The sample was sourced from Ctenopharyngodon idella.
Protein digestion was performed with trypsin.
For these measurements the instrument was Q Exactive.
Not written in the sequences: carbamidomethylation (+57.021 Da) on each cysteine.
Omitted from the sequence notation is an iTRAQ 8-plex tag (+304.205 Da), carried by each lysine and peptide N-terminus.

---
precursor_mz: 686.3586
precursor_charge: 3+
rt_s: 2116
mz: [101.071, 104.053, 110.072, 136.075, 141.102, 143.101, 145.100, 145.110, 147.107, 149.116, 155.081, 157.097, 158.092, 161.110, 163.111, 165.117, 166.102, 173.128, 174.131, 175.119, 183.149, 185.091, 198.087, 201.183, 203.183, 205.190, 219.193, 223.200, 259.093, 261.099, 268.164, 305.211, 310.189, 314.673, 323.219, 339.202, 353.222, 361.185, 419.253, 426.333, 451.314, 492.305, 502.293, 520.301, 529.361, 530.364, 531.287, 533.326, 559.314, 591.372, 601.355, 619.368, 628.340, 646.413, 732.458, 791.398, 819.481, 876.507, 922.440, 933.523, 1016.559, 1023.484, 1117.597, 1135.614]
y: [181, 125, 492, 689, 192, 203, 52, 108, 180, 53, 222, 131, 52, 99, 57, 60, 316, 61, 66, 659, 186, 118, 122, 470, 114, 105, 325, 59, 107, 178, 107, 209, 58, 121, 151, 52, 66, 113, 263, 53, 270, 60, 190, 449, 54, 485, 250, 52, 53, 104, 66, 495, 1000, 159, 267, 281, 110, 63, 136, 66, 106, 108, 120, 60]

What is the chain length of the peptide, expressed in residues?
It has 17 residues.

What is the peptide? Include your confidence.
NTVLSGGTTMYPGIADR (confidence 99%)

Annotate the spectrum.
immonium M = 104.053 | immonium Y = 136.075 | int(PG) = 155.081 | y1-17 = 158.092 | y1 = 175.119 | int(PGI) = 268.164 | intact tag = 305.211 | y6^2+ = 314.673 | int(PGIA) = 339.202 | y3 = 361.185 | b1 = 419.253 | a2 = 492.305 | b2-18 = 502.293 | b2 = 520.301 | y5 = 531.287 | a3 = 591.372 | b3-18 = 601.355 | b3 = 619.368 | y6 = 628.340 | b4 = 732.458 | y7 = 791.398 | b5 = 819.481 | b6 = 876.507 | y8 = 922.440 | b7 = 933.523 | b8-18 = 1016.559 | y9 = 1023.484 | b9-18 = 1117.597 | b9 = 1135.614

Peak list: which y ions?
y1, y3, y5, y6, y7, y8 and y9.

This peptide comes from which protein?
Actin, cytoplasmic 1 (actb, P83751), residues 296 to 312 (shared; other genes: 2).